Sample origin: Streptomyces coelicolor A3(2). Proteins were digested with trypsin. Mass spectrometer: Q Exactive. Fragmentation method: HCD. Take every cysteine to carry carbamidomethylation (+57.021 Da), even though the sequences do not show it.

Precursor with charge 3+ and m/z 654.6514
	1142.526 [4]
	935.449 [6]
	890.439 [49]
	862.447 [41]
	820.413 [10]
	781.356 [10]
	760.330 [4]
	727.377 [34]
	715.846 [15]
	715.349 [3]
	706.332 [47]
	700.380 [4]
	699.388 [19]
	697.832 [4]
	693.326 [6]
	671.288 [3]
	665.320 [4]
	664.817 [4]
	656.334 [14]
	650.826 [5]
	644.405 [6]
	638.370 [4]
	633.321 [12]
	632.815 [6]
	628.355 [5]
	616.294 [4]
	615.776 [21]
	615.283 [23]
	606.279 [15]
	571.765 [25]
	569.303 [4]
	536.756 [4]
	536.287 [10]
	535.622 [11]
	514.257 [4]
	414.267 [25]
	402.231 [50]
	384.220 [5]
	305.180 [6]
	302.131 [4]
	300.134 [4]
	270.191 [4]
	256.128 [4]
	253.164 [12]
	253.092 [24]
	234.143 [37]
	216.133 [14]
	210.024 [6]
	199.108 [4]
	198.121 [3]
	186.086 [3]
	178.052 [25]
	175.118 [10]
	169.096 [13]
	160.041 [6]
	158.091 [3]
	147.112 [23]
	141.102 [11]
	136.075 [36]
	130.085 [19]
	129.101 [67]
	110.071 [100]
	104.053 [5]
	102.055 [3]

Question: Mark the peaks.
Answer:
ion	m/z
y1 +K	147.11
y2 +S	234.14
y3 +A	305.18
y4 +P	402.23
y8	820.41
y9 +D	935.45
y10^2+ +H	536.76
b2 +LR	270.19
b5 +NAN	569.30
b6 +S	656.33
b7 +A	727.38
b8 +Y	890.44
b9^2+ +H	514.26
b10 +D	1142.53
b10^2+	571.77
b11^2+ +S	615.28
b12^2+ +V	664.82
b13^2+ +T	715.35
y1-H2O	129.10
y1-NH3	130.09
y2-H2O	216.13
y4-H2O	384.22
y15-NH3^2+	781.36
b2-NH3	253.16
b11-H2O^2+	606.28
b13-H2O^2+	706.33
a7	699.39
a8	862.45
internal PA-CO	141.10
internal NA-CO	158.09
internal PA	169.10
internal NA	186.09
internal HD	253.09
internal PAS	256.13
internal MPA	300.13
internal DSV	302.13
M immonium	104.05
H immonium	110.07
Y immonium	136.08
b12^2+ isotope	665.32

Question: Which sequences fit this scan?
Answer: {"LRNANSAYHDSVTMPASK": 0.99}